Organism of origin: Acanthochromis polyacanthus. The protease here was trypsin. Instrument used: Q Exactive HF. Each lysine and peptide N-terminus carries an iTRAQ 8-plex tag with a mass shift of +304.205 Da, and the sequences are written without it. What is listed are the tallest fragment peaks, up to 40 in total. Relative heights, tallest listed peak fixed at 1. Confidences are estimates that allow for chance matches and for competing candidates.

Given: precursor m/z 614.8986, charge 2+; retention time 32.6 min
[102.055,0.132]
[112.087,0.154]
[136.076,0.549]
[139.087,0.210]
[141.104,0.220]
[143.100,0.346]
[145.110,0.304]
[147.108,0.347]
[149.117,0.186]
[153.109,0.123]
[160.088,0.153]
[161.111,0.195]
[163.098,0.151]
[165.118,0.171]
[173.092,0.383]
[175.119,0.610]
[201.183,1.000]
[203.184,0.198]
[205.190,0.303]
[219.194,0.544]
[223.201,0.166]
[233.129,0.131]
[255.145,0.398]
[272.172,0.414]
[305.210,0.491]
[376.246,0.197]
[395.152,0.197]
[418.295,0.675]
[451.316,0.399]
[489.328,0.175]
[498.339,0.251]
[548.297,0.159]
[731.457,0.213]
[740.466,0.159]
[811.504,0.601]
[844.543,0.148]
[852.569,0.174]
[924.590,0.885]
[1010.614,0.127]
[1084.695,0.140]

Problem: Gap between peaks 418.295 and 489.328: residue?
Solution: Observed difference: 71.033. Matching residue: alanine (A). Residue mass: 71.037.

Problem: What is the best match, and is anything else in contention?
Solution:
- IALELIPR [firm, 99%]

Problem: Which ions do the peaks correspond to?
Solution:
102.055,imm(E)
112.087,imm(R-NH3)
175.119,y1
255.145,y2-NH3
272.172,y2
305.210,intact tag
418.295,b1
489.328,b2
498.339,y4
731.457,b4
740.466,y6
811.504,y7
844.543,b5

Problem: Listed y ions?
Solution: y1, y2, y4, y6 and y7.

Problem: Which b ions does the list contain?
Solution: b1, b2, b4 and b5.